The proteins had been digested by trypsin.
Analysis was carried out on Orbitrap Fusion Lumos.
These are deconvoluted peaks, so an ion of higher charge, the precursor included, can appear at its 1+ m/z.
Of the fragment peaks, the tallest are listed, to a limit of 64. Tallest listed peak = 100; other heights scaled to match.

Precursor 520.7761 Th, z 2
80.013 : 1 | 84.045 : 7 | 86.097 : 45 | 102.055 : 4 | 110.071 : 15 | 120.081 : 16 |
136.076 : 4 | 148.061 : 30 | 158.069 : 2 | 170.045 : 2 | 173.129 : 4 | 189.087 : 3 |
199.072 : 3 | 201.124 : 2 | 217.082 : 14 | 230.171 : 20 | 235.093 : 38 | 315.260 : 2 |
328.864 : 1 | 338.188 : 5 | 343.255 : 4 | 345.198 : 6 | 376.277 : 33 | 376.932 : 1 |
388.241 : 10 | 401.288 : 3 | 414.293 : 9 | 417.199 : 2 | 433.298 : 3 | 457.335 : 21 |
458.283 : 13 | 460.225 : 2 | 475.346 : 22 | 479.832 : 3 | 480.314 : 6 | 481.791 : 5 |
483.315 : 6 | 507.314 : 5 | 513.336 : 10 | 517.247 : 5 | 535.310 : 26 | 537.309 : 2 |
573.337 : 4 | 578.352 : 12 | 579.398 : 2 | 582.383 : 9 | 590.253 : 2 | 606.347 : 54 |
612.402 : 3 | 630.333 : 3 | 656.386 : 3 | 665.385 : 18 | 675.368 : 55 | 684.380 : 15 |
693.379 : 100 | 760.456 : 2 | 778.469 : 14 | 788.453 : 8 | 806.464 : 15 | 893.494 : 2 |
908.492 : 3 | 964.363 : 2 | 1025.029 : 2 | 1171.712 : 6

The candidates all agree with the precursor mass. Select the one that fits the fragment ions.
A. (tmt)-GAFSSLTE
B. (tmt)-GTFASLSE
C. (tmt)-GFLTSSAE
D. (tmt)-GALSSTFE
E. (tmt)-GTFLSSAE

Which one? B, (tmt)-GTFASLSE. Matched ions (b and y): 2 for A, 8 for B, 2 for C, 2 for D and 4 for E.

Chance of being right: 99%
Matched peaks: immonium E-H2O at 84.045, immonium L/I at 86.097, immonium E at 102.055, immonium F at 120.081, y1 at 148.061, int SL-CO at 173.129, int SL at 201.124, y2-H2O at 217.082, tag ion at 230.171, y2 at 235.093, b2 at 388.241, y4-H2O at 417.199, a3 at 507.314, b3 at 535.310, a4 at 578.352, b4 at 606.347, a5 at 665.385, b5-H2O at 675.368, b5 at 693.379, a6 at 778.469, b6-H2O at 788.453, b6 at 806.464, b7 at 893.494